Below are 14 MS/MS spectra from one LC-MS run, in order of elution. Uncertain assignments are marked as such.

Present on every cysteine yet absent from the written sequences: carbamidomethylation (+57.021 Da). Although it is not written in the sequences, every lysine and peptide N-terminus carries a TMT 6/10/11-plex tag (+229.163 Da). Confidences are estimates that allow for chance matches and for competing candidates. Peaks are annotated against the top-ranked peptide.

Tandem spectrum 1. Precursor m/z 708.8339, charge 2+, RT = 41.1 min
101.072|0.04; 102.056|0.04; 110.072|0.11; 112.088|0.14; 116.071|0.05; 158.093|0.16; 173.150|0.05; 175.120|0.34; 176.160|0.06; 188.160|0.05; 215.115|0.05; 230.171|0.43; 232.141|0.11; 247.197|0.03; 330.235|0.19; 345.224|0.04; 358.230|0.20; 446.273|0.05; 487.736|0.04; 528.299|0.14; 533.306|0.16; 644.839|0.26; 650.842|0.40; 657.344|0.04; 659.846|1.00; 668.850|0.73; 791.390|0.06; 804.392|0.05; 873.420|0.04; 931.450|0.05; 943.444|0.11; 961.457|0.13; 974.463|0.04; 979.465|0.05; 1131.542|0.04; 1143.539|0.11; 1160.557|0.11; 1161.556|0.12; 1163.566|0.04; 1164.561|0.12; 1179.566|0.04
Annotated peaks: 101.072 [immonium Q] | 102.056 [immonium E] | 112.088 [immonium R-17] | 158.093 [y1-17] | 175.120 [y1] | 215.115 [y2-17] | 230.171 [cleaved tag] | 232.141 [y2] | 330.235 [a1] | 345.224 [y3] | 358.230 [b1] | 446.273 [y4] | 528.299 [b3-98] | 533.306 [y5] | 657.344 [b4-98] | 659.846 [prec-98(2+)] | 791.390 [y7] | 873.420 [b6-98] | 961.457 [y9-98] | 974.463 [b7-98]
Candidates: {"QST[Phospho]EESTIGR": "tentative, 60%", "QS[Phospho]TEESTIGR": "tentative, 40%"}

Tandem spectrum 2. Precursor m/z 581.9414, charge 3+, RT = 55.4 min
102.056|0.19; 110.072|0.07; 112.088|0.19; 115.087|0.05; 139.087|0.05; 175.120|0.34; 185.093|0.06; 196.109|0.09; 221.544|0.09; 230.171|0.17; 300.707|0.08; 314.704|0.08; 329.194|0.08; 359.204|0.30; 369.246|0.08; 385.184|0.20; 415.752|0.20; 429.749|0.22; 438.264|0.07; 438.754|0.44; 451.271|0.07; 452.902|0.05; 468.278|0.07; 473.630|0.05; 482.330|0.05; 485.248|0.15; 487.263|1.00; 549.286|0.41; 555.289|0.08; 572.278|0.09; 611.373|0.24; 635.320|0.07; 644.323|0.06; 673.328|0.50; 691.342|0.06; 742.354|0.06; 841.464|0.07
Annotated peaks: 102.056 [immonium E] | 112.088 [immonium R-17] | 175.120 [y1] | 185.093 [PS internal] | 230.171 [cleaved tag] | 314.704 [b3(2+)] | 359.204 [y3] | 429.749 [b5(2+)] | 482.330 [b2-17] | 485.248 [y5-98] | 487.263 [b6(2+)] | 549.286 [prec-98(3+)] | 572.278 [y6-98] | 611.373 [b3-17] | 644.323 [b10-98(2+)] | 673.328 [y7-98] | 841.464 [b5-17]
Candidates: {"RLETEDTSGS[Phospho]PSR": "fairly confident, 95%"}
Matched intensity: 67%

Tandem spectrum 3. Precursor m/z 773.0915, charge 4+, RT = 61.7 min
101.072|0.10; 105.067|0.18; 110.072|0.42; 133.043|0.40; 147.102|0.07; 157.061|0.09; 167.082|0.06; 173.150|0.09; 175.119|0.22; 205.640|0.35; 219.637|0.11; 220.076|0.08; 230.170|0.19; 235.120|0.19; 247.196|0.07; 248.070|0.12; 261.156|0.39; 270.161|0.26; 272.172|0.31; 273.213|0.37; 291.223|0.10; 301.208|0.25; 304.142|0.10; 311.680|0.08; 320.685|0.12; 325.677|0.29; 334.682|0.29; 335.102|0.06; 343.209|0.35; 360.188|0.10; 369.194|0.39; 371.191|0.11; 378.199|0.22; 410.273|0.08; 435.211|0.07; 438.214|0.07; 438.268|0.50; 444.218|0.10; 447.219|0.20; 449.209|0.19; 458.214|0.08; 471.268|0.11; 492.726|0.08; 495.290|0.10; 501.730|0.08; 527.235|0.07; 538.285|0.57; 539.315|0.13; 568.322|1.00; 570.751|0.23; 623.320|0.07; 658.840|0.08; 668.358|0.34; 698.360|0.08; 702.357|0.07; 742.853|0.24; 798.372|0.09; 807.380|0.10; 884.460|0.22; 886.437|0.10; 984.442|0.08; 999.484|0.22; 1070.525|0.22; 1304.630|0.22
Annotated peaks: 101.072 [immonium Q] | 110.072 [immonium H] | 133.043 [immonium C(cam)] | 175.119 [y1] | 219.637 [b2(2+)] | 220.076 [SC-28 internal] | 230.170 [cleaved tag] | 235.120 [PH internal] | 248.070 [SC internal] | 261.156 [b3-18(2+)] | 270.161 [b3(2+)] | 273.213 [a1] | 301.208 [b1] | 325.677 [b4-18(2+)] | 334.682 [b4(2+)] | 335.102 [SCS internal] | 343.209 [y3] | 369.194 [b5-18(2+)] | 378.199 [b5(2+)] | 410.273 [a2] | 438.268 [b2] | 449.209 [b6-18(2+)] | 458.214 [b6(2+)] | 471.268 [y5] | 492.726 [b7-18(2+)] | 501.730 [b7(2+)] | 539.315 [b3] | 568.322 [y6] | 668.358 [b4] | 884.460 [y9] | 984.442 [b7-18] | 999.484 [y10] | 1070.525 [y11] | 1304.630 [y13]
Candidates: {"AHTESCSCSLQQS[Phospho]PHADNTTPGAPAR": "tentative, 60%", "AHTESCSCS[Phospho]LQQSPHADNTTPGAPAR": "doubtful, 15%", "AHTESCS[Phospho]CSLQQSPHADNTTPGAPAR": "doubtful, 15%", "AHTES[Phospho]CSCSLQQSPHADNTTPGAPAR": "doubtful, 10%"}

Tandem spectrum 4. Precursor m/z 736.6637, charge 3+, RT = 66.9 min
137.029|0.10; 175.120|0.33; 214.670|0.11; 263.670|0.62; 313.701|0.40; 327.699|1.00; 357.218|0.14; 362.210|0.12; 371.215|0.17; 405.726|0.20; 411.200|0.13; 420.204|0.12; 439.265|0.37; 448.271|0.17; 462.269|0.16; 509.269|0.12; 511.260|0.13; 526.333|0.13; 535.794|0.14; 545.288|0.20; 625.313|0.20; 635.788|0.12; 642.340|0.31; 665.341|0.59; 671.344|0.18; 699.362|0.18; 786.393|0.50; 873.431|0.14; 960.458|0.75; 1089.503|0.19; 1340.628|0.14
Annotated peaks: 175.120 [y1] | 263.670 [b3-98(2+)] | 327.699 [b4-98(2+)] | 371.215 [b5-98(2+)] | 411.200 [b5-18(2+)] | 420.204 [b5(2+)] | 511.260 [b7-98(2+)] | 526.333 [b3-98] | 545.288 [y4] | 625.313 [y5-17] | 642.340 [y5] | 699.362 [y6] | 786.393 [y7] | 873.431 [y8] | 960.458 [y9] | 1089.503 [y10]
Candidates: {"RAS[Phospho]QSS[Phospho]LESSSGPPCIR": "leaning, 70%", "RAS[Phospho]QS[Phospho]SLESSSGPPCIR": "doubtful, 25%"}

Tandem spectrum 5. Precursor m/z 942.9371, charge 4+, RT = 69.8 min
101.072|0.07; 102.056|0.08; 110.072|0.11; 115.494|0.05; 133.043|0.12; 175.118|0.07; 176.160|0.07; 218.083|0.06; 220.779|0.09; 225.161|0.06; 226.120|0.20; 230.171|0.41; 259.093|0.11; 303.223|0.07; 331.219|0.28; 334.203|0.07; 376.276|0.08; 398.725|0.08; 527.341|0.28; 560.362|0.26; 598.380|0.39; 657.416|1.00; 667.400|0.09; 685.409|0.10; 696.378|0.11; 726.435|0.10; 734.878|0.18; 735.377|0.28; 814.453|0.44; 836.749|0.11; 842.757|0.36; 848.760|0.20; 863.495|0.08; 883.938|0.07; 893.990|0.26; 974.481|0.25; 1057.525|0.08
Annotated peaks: 101.072 [immonium Q] | 102.056 [immonium E] | 110.072 [immonium H] | 133.043 [immonium C(cam)] | 226.120 [PQ internal] | 230.171 [cleaved tag] | 259.093 [EE internal] | 303.223 [a1] | 331.219 [b1] | 376.276 [y1] | 527.341 [b3] | 560.362 [y3] | 598.380 [b4] | 657.416 [y4] | 667.400 [b5-18] | 685.409 [b5] | 696.378 [y11-98(2+)] | 726.435 [y5-98] | 814.453 [b6] | 863.495 [y6-98] | 883.938 [y15-98(2+)] | 974.481 [b7] | 1057.525 [b8-18]
Candidates: {"TPVASECTQTDGAEEVAGSCPQTTTHS[Phospho]PPSK": "fairly confident, 90%"}
Matched intensity: 71%

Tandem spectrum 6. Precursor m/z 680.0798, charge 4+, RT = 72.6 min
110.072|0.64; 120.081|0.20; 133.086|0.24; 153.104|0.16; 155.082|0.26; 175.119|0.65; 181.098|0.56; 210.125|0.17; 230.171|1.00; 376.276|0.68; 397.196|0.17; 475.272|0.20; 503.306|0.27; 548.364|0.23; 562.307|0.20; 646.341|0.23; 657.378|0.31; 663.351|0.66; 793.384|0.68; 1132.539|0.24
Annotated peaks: 175.119 [y1] | 230.171 [cleaved tag] | 397.196 [y7(2+)] | 475.272 [b3] | 562.307 [b4] | 663.351 [b5] | 793.384 [y7] | 1132.539 [y11-17]
Candidates: {"SGTSTPTT[Phospho]PGSTAITPGTPPSYSSR": "doubtful, 20%", "SGTSTPTTPGSTAIT[Phospho]PGTPPSYSSR": "doubtful, 10%", "SGTSTPTTPGSTAITPGT[Phospho]PPSYSSR": "doubtful, 10%", "SGTSTPT[Phospho]TPGSTAITPGTPPSYSSR": "doubtful, 5%"}

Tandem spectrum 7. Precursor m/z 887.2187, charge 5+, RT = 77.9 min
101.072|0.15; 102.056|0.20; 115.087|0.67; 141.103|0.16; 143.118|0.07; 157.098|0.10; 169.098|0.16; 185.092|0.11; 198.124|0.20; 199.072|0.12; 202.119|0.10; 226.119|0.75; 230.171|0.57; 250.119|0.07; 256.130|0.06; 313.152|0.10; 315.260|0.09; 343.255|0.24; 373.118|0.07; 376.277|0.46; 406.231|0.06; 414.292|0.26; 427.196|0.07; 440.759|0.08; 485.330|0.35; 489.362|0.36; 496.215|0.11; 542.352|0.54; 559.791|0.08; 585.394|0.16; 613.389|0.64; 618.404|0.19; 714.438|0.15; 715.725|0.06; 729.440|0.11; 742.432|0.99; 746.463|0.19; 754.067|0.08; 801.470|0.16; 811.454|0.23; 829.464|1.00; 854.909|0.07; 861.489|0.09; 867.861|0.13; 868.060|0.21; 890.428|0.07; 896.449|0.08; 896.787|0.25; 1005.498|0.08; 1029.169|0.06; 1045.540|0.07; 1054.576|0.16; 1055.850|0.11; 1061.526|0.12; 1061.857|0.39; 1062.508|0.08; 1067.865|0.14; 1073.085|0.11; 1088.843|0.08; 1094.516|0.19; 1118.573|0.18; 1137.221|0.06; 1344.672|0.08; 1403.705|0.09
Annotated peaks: 101.072 [immonium Q] | 102.056 [immonium E] | 141.103 [PA-28 internal] | 157.098 [SP-28 internal] | 169.098 [PA internal] | 185.092 [SP internal] | 198.124 [PQ-28 internal] | 226.119 [PQ internal] | 230.171 [cleaved tag] | 256.130 [SAP internal] | 313.152 [SPQ internal] | 315.260 [a1] | 343.255 [b1] | 373.118 [PCD internal] | 376.277 [y1] | 414.292 [b2] | 485.330 [b3] | 489.362 [y2] | 542.352 [b4] | 559.791 [y7(2+)] | 585.394 [a5] | 613.389 [b5] | 618.404 [y3] | 714.438 [a6] | 729.440 [y4-17] | 742.432 [b6] | 746.463 [y4] | 801.470 [a7] | 811.454 [b7-18] | 829.464 [b7] | 861.489 [y5] | 1054.576 [b9] | 1118.573 [y7] | 1344.672 [y20-17(2+)] | 1403.705 [y10]
Candidates: {"LAAGAESPQPAS[Phospho]GNS[Phospho]PSEDDRSKSAPTSPCDQELK": "doubtful, 15%", "LAAGAESPQPASGNS[Phospho]PSEDDRS[Phospho]KSAPTSPCDQELK": "doubtful, 15%", "LAAGAESPQPASGNS[Phospho]PSEDDRSKS[Phospho]APTSPCDQELK": "doubtful, 15%", "LAAGAESPQPASGNS[Phospho]PS[Phospho]EDDRSKSAPTSPCDQELK": "doubtful, 15%"}

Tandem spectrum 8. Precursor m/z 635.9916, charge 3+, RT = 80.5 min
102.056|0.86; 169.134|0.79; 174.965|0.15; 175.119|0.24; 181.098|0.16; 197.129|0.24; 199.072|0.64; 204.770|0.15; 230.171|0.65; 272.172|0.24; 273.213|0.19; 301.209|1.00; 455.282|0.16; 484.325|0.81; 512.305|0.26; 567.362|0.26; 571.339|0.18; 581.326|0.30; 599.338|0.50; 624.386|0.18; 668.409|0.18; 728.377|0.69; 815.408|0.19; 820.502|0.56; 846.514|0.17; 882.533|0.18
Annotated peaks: 102.056 [immonium E] | 169.134 [PV-28 internal] | 175.119 [y1] | 197.129 [PV internal] | 230.171 [cleaved tag] | 273.213 [a1] | 301.209 [b1] | 455.282 [b3] | 484.325 [y4] | 512.305 [b4] | 567.362 [y5-98] | 571.339 [a5] | 581.326 [b5-18] | 599.338 [b5] | 668.409 [y6-98] | 728.377 [b6] | 815.408 [b7]
Candidates: {"APGGSESEPVTT[Phospho]PVLR": "fairly confident, 95%"}
Matched intensity: 76%

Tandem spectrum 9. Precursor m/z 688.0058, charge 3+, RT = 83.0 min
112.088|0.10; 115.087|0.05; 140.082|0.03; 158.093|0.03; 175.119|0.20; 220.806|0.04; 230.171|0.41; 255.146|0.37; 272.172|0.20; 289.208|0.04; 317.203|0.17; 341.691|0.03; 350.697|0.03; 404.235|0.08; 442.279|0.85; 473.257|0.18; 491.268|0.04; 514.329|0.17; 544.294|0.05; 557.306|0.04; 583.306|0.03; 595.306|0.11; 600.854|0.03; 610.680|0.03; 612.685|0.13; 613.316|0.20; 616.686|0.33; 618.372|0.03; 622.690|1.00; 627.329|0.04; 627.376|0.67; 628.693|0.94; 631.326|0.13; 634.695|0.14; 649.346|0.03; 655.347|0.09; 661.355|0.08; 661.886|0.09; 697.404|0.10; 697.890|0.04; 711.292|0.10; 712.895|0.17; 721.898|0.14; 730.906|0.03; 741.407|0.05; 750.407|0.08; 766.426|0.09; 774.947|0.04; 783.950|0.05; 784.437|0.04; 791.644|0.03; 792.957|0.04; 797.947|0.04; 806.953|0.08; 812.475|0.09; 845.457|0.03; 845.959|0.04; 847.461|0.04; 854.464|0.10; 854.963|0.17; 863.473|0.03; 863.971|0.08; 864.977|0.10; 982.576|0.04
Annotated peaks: 112.088 [immonium R-17] | 158.093 [y1-17] | 175.119 [y1] | 230.171 [cleaved tag] | 255.146 [y2-17] | 272.172 [y2] | 289.208 [a1] | 317.203 [b1] | 404.235 [b2] | 442.279 [y4] | 473.257 [b3-98] | 514.329 [y7(2+)] | 544.294 [b4-98] | 557.306 [y5] | 618.372 [y9-18(2+)] | 627.376 [y9(2+)] | 655.347 [prec-98(3+)] | 661.886 [y10-98(2+)] | 697.404 [y11-98(2+)] | 711.292 [b5-98] | 812.475 [PELKD internal]
Candidates: {"SSS[Phospho]AS[Phospho]PELKDGLPR": "fairly confident, 95%"}
Matched intensity: 45%; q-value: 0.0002

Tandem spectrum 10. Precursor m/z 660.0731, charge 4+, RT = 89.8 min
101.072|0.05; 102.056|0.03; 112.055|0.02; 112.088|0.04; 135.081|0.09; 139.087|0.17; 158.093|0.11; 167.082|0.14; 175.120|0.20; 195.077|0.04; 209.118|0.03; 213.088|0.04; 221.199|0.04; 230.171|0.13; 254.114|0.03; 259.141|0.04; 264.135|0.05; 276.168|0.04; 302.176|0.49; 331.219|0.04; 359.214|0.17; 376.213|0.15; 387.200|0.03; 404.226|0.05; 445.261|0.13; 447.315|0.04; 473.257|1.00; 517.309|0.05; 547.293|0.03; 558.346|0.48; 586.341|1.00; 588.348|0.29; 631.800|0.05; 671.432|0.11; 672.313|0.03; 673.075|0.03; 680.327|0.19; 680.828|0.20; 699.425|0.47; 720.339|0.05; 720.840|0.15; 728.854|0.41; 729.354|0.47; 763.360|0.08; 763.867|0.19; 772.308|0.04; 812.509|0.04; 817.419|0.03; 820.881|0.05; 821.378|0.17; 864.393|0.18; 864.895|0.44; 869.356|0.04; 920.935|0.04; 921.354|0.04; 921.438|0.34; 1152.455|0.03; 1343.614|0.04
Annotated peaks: 101.072 [immonium Q] | 102.056 [immonium E] | 112.088 [immonium R-17] | 158.093 [y1-17] | 175.120 [y1] | 230.171 [cleaved tag] | 259.141 [y2-17] | 276.168 [y2] | 331.219 [a1] | 359.214 [b1] | 387.200 [y3-17] | 404.226 [y3] | 445.261 [a2] | 473.257 [b2] | 517.309 [y4] | 558.346 [a3] | 586.341 [b3] | 588.348 [y5] | 631.800 [y10(2+)] | 671.432 [a4] | 680.327 [y11(2+)] | 680.828 [y11(2+) 13C] | 699.425 [b4] | 720.339 [y12-17(2+)] | 728.854 [y12(2+)] | 729.354 [y12(2+) 13C] | 763.360 [y13-98(2+)] | 772.308 [PCREND internal] | 812.509 [b5] | 817.419 [y7] | 820.881 [y14-98(2+)] | 864.393 [y15-98(2+)] | 920.935 [y16-98(2+)]
Candidates: {"ENLLLSDS[Phospho]PPCRENDAIQTR": "confident, 98%"}
Matched intensity: 69%

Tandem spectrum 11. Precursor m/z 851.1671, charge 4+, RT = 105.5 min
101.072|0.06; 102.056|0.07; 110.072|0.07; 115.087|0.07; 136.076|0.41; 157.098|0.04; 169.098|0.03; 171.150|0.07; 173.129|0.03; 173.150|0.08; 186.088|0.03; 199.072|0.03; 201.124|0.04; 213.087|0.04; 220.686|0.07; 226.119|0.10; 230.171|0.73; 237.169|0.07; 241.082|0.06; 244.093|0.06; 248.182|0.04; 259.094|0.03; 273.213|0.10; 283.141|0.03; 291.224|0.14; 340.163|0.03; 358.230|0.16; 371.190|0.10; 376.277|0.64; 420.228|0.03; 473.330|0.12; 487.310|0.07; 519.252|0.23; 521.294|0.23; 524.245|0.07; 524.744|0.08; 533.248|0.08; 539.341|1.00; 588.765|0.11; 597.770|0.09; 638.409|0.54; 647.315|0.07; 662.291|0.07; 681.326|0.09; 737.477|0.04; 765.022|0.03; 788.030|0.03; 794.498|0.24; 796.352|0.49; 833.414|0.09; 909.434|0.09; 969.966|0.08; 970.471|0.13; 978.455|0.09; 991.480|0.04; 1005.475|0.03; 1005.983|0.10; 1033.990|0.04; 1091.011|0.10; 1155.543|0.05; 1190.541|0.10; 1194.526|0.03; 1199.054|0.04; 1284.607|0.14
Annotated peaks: 102.056 [immonium E] | 136.076 [immonium Y] | 157.098 [GV internal] | 173.129 [SL-28 internal] | 201.124 [SL internal] | 230.171 [cleaved tag] | 241.082 [EE-18 internal] | 244.093 [NE internal] | 259.094 [EE internal] | 358.230 [b2] | 376.277 [y1] | 487.310 [EK internal] | 521.294 [b3] | 539.341 [y2] | 638.409 [y3] | 681.326 [b4] | 737.477 [y4] | 794.498 [y5] | 796.352 [b5] | 909.434 [b6] | 969.966 [b13-98(2+)] | 970.471 [b13-98(2+) 13C] | 978.455 [b7-98] | 1005.475 [b14-98(2+)] | 1033.990 [b15-98(2+)] | 1091.011 [b16-98(2+)] | 1155.543 [b17-98(2+)] | 1194.526 [b9-98] | 1199.054 [b18-98(2+)]
Candidates: {"GAYCDLS[Phospho]SEEEEKAGNESLGVVYK": "leaning, 75%", "GAYCDLSS[Phospho]EEEEKAGNESLGVVYK": "doubtful, 25%"}

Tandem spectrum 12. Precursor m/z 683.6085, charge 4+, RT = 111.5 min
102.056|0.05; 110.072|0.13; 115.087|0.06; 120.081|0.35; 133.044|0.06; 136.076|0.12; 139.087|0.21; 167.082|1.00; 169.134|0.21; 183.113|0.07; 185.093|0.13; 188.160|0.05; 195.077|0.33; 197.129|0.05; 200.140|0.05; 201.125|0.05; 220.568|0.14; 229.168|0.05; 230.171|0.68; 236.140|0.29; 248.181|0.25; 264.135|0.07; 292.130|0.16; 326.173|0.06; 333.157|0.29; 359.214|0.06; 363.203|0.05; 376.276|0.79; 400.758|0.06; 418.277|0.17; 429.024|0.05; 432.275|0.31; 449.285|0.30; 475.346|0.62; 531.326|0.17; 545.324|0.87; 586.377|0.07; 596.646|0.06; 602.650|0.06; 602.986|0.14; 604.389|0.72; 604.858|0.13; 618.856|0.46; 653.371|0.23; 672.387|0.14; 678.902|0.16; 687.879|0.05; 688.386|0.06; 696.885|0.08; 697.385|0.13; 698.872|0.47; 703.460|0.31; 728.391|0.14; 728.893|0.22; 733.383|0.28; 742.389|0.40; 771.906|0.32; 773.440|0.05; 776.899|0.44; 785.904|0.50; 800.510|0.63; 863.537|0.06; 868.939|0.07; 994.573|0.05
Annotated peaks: 102.056 [immonium E] | 120.081 [immonium F] | 133.044 [immonium C(cam)] | 167.082 [PS-18 internal] | 169.134 [PV-28 internal] | 185.093 [PS internal] | 197.129 [PV internal] | 230.171 [cleaved tag] | 326.173 [PVE internal] | 359.214 [b1] | 376.276 [y1] | 400.758 [y5(2+)] | 432.275 [b3(2+)] | 449.285 [y6(2+)] | 475.346 [y2] | 545.324 [b5(2+)] | 586.377 [y3-18] | 604.389 [y3] | 618.856 [b6(2+)] | 698.872 [b7(2+)] | 703.460 [y4] | 733.383 [b8-18(2+)] | 742.389 [b8(2+)] | 776.899 [b9-98(2+)] | 800.510 [y5] | 863.537 [b3] | 868.939 [b11-98(2+)]
Candidates: {"EKFPEFCSS[Phospho]PSPPVEVK": "tentative, 50%", "EKFPEFCSSPS[Phospho]PPVEVK": "doubtful, 30%", "EKFPEFCS[Phospho]SPSPPVEVK": "doubtful, 15%"}

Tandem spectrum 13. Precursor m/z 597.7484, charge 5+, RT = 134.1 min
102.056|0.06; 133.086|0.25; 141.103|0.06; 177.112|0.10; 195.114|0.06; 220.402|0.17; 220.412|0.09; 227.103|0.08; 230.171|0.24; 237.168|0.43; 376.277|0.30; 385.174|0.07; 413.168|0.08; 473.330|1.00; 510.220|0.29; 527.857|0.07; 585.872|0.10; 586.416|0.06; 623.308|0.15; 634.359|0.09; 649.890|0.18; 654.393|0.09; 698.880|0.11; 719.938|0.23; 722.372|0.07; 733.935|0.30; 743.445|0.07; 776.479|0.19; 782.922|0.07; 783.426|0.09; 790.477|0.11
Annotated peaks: 102.056 [immonium E] | 195.114 [PP internal] | 227.103 [EP internal] | 230.171 [cleaved tag] | 237.168 [y2(2+)] | 376.277 [y1] | 413.168 [DEPA internal] | 473.330 [y2] | 510.220 [PPEGE internal] | 527.857 [b6-98(2+)] | 586.416 [y3] | 623.308 [PPEGEL internal] | 634.359 [b7(2+)] | 649.890 [b8-98(2+)] | 654.393 [y10(2+)] | 698.880 [b8(2+)] | 733.935 [b10-98(2+)] | 782.922 [b10(2+)] | 783.426 [b10(2+) 13C] | 790.477 [b11-98(2+)]
Candidates: {"SVS[Phospho]LVKDEPALPPEGELVLPK": "tentative, 50%", "S[Phospho]VSLVKDEPALPPEGELVLPK": "tentative, 40%"}

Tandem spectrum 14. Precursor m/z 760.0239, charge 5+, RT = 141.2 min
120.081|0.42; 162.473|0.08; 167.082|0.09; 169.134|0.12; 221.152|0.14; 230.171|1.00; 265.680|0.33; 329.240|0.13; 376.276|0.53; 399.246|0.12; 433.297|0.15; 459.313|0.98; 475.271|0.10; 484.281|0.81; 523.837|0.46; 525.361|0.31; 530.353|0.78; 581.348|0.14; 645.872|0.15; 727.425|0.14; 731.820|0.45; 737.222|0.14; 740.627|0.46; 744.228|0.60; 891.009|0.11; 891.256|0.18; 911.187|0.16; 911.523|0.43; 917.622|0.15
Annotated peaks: 120.081 [immonium F] | 230.171 [cleaved tag] | 329.240 [b1] | 376.276 [y1] | 399.246 [b5(2+)] | 459.313 [y4(2+)] | 484.281 [b7-98(2+)] | 523.837 [y5(2+)] | 581.348 [y6(2+)] | 645.872 [y7(2+)] | 911.187 [y18(3+)] | 911.523 [y18(3+) 13C] | 917.622 [y4]
Candidates: {"VTRPNTS[Phospho]PEKPVSVTINFEDEPSKK": "leaning, 80%", "VTRPNT[Phospho]SPEKPVSVTINFEDEPSKK": "doubtful, 5%"}

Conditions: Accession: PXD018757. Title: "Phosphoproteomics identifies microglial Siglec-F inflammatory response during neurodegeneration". The sample is from Mus musculus. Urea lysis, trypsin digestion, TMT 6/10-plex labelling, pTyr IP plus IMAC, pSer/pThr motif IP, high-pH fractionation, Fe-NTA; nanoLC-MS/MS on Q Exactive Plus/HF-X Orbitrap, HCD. Conditions of this sample: method: TMT labelled, phosphopeptide enrichment, LC-MS/MS. The protease here was trypsin. Ions fragmented via HCD.